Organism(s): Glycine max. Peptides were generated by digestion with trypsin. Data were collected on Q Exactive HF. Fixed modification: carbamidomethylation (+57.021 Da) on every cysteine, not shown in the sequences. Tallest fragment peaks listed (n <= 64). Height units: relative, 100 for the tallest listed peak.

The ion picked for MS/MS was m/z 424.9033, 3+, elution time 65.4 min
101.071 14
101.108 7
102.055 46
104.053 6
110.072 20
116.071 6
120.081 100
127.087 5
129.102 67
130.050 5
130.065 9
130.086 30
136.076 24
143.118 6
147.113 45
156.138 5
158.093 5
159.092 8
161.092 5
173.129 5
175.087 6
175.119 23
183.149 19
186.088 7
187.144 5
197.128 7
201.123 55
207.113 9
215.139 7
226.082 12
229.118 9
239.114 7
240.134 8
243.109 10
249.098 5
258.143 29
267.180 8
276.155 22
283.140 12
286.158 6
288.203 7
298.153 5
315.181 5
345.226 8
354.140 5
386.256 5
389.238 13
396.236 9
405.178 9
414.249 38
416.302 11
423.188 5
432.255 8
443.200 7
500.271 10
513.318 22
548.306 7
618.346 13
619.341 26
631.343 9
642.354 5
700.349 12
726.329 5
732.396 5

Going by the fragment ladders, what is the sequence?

Precursor record: m/z 424.9033 | charge 3+ | neutral mass 1271.688 Da.

y series, reading in from the C-terminus, initial value water plus a proton (19.018):
y1 147.113: +128.095 = K
y2 276.155: +129.042 = E
y3 389.238: +113.083 = L/I
y5 631.343: +242.105 = possibly N + Q (order not shown)
Delta (MH+ - last y): 641.35 = residues left unassigned

From a start of one proton (1.007), the b ions read from the N-terminal end:
b2 315.181: +314.174 = possibly K + W (order not shown)
b3 414.249: +99.068 = V
b4 513.318: +99.069 = V
b5 642.354: +129.036 = E

Together the steps give [314.174]VVE[242.105]LEK, with each open stretch written as its mass. L = Leu or Ile.

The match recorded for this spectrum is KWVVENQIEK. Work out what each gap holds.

314.174 Da is KW, whose residues add up to 314.174.
242.105 Da is NQ, whose residues add up to 242.102.
Its calculated mass is 1271.687 Da, and the precursor gives 1271.688.

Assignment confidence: near certain
Marked peaks: 101.071 imm Q, 101.108 a1, 102.055 imm E, 129.102 y1-H2O, 130.086 y1-NH3, 147.113 y1, 158.093 b2(2+), 159.092 imm W, 258.143 y2-H2O, 276.155 y2, 298.153 b2-NH3, 315.181 b2, 386.256 a3, 389.238 y3, 396.236 b3-H2O, 414.249 b3, 500.271 y4-NH3, 513.318 b4, 631.343 y5, 642.354 b5